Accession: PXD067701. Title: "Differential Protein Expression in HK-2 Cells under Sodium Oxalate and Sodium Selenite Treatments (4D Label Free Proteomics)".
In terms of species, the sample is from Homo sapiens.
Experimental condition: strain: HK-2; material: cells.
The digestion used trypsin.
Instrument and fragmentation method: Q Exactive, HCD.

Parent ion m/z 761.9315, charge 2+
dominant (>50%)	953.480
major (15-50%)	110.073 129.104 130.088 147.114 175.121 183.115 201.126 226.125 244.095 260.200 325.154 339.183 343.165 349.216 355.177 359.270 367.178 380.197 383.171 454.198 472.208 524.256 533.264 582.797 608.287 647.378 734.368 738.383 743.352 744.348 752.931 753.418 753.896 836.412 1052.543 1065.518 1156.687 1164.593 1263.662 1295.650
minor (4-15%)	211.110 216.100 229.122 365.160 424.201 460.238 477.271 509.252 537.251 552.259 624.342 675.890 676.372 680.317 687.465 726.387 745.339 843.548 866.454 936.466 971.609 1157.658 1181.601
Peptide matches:
1) ATGHGQQGVTQVVLK (confidence 0.99)
Mods: none | Explained intensity: 37% | Backbone bonds with an ion: 11 of 14 | Protein: Host cell factor 1 (HCFC1, P51610) | Protein positions: 822-836 | Protein's organism: Homo sapiens | Specificity: one end was not made by the enzyme | Stretches of unproven order: A1-T2, G8-V9, T10-Q11
Fragment annotation: y1 147.114; y2 260.200; y3 359.270; y8 843.548; y9 971.609; y11 1156.687; y12++ 647.378; y13++ 675.890; b4 367.178; b5 424.201; b6 552.259; b7 680.317; b9 836.412; b11 1065.518; b11++ 533.264; b12 1164.593; b12++ 582.797; b13 1263.662; y1-H2O 129.104; y1-NH3 130.088; b11-H2O++ 524.256; a4 339.183; p-H2O++ 752.931; p-NH3++ 753.418; Imm-H 110.073